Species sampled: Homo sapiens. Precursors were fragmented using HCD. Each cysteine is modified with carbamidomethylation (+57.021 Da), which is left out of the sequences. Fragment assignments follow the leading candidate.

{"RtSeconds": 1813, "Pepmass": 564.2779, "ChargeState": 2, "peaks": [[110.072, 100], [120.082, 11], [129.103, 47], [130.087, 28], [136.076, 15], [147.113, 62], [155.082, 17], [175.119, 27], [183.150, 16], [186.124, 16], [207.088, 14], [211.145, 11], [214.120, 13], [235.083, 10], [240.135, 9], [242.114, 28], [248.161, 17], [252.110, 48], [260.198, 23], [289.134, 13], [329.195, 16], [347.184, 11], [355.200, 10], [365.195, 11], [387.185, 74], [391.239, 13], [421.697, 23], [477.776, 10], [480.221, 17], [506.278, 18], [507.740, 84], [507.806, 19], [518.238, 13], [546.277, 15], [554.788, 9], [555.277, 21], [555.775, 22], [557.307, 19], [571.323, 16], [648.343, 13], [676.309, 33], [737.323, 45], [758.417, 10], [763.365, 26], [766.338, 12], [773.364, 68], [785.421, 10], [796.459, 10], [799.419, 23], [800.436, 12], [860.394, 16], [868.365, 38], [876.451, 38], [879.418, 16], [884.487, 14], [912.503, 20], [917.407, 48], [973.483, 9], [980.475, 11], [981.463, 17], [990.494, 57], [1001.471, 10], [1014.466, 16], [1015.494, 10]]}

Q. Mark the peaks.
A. 147.113 is y1, 260.198 is y2, 391.239 is y3, 648.343 is y5, 763.365 is y6, 876.451 is y7, 990.494 is y8, 252.110 is b2, 365.195 is b3, 480.221 is b4, 737.323 is b6, 868.365 is b7, 129.103 is y1-18, 130.087 is y1-17, 235.083 is b2-17, 347.184 is b3-18, 555.277 is precursor-18^2, 110.072 is Imm-H, 555.775 is precursor-18^2 iso1

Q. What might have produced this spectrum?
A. HNIDQEMLK - near certain

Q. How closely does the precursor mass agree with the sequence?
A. The expected m/z is 564.2793, making the error -2.5 ppm.

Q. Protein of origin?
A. COP9 signalosome complex subunit 3 (COPS3, Q9UNS2), residues 374 to 382.